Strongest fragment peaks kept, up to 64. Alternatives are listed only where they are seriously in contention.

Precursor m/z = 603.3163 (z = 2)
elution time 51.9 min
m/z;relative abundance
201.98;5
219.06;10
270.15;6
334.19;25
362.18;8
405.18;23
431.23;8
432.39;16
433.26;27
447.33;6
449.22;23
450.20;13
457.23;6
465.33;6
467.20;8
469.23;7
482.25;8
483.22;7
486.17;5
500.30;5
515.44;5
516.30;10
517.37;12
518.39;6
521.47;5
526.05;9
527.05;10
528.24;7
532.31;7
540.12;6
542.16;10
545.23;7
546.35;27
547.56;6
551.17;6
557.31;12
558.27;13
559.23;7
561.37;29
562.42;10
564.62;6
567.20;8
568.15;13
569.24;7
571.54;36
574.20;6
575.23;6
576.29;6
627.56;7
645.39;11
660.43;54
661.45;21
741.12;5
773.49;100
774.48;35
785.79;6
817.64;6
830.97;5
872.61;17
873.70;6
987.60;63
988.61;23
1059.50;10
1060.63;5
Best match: AM[+15.9949]DVIVEWVK
ID confidence: very strong, 99%
Theoretical neutral mass: 1204.6162 Da | Matched intensity: 55% | Precursor neutral mass: 1204.618 Da | Order taken from the database: W8-V9
Assignments:
ion	m/z
y6	773.49
y8	987.60
y5	660.43
y4	561.37
b5	546.35
b4	433.26
b3	334.19
y8 isotope	988.61
a4	405.18
y5 isotope	661.45
y7	872.61
y3	432.39
y9++	568.15
b6	645.39
b2	219.06
y4 isotope	562.42
b9	1059.50
y7 isotope	873.70
b9 isotope	1060.63

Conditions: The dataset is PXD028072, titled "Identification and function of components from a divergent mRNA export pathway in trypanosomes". This one is from Trypanosoma cruzi Dm28c. The sample: strain: Dm28c; genotype: wild type. The proteins underwent trypsin digestion. The spectra were recorded on LTQ Orbitrap XL ETD. Fragments were measured at unit resolution, so match them within 0.5 m/z.